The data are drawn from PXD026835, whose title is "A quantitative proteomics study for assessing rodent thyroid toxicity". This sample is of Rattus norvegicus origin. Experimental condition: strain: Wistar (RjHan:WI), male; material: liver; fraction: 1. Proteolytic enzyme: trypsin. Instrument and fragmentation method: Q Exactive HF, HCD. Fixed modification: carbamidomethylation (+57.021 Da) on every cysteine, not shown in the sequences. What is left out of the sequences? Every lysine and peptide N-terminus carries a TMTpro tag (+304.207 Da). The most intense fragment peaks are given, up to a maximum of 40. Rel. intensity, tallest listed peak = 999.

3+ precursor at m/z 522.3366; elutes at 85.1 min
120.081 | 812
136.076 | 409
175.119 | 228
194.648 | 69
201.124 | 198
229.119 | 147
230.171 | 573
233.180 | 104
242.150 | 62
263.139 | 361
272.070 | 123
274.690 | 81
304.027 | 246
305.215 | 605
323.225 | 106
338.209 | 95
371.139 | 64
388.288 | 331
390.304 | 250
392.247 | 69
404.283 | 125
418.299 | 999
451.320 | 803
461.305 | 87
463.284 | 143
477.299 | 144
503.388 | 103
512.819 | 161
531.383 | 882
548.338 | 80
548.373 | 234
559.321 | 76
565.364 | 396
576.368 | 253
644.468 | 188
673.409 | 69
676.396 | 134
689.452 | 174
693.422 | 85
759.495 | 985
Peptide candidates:
1. LILDIQNK: 99%
Elemental formula: C59[13C]14H127N13[15N]4O19 | Calculated monoisotopic mass: 1563.9845 Da | Error: +2.2 ppm | Share of listed intensity explained: 54% | Bond coverage: 7 of 7 | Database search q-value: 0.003 | Measured neutral mass: 1563.988 Da
Annotated peaks:
451.320,y1
565.364,y2
693.422,y3
418.299,b1
531.383,b2
644.468,b3
759.495,b4
548.338,y2-NH3
676.396,y3-NH3
390.304,a1
503.388,a2
201.124,LD-CO internal
229.119,LD internal
242.150,IQ internal
305.215,tag ion